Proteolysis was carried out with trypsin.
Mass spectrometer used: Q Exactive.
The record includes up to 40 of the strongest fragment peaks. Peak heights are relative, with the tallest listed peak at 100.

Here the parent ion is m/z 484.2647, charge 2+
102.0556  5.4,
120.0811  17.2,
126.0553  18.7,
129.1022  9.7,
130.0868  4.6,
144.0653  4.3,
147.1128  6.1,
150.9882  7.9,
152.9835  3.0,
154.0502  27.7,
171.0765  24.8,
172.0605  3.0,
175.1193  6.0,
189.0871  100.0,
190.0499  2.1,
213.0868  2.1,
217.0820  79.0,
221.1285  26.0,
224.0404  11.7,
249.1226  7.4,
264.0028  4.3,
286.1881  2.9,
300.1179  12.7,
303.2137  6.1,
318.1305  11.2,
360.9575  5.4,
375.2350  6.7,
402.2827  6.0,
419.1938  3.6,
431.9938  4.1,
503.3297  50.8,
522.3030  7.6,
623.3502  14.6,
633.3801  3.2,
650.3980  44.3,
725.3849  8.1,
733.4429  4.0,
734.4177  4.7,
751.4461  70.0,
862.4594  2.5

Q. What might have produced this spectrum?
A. SETFTVRK, 99%

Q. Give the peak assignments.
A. {"a(2)": 189.0871, "b(2)": 217.0820, "y(6)": 751.4461, "y(4)": 503.3297, "y(5)": 650.3980, "int TF-CO": 221.1285, "immonium F": 120.0811, "b(3)-H2O": 300.1179, "b(3)": 318.1305, "y(1)-H2O": 129.1022, "int TF": 249.1226, "y(2)": 303.2137, "y(1)": 147.1128, "y(3)": 402.2827, "immonium E": 102.0556, "y(6)-NH3": 734.4177, "y(1)-NH3": 130.0868, "y(2)-NH3": 286.1881}

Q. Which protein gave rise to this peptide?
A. Large ribosomal subunit protein bL19 (rplS, O31742), residues 56 to 63.

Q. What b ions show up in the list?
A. b2 and b3.

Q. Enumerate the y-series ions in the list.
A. y1, y2, y3, y4, y5 and y6.

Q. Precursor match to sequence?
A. Theoretical m/z = 484.2640, thus error = +1.4 ppm.